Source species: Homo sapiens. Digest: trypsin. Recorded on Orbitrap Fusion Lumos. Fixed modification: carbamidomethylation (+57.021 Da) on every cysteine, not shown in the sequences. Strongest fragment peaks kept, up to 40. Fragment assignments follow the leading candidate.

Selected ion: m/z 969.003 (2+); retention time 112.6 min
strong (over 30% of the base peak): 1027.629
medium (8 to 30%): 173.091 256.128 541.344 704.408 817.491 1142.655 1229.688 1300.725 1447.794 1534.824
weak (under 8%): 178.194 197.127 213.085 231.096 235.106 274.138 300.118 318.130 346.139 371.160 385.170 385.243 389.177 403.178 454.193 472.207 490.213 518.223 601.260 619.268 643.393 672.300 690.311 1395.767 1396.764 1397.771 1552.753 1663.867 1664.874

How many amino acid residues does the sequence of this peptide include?
Residue count: 18.

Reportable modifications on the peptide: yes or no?
The answer is no.

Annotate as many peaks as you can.
385.243 = y4 | 541.344 = y5 | 704.408 = y6 | 817.491 = y7 | 1027.629 = y9 | 1142.655 = y10 | 1229.688 = y11 | 1300.725 = y12 | 1447.794 = y13 | 1534.824 = y14 | 1663.867 = y15 | 173.091 = b2 | 274.138 = b3 | 403.178 = b4 | 490.213 = b5 | 1552.753 = b14 | 256.128 = b3-H2O | 385.170 = b4-H2O | 472.207 = b5-H2O | 619.268 = b6-H2O | 690.311 = b7-H2O | 197.127 = int(PV) | 213.085 = int(DP) | 231.096 = int(TE) | 235.106 = int(SF) | 300.118 = int(SDP) | 318.130 = int(TES) | 643.393 = int(PILYR) | 1664.874 = y15 M+1

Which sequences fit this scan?
1. TATESFASDPILYRPVAV (confidence 99%)

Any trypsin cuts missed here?
None present.

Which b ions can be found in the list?
b2, b3, b4, b5 and b14.

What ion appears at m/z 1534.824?
m/z 1534.824 is y14: the last 14 residues (SFASDPILYRPVAV), charge 1+.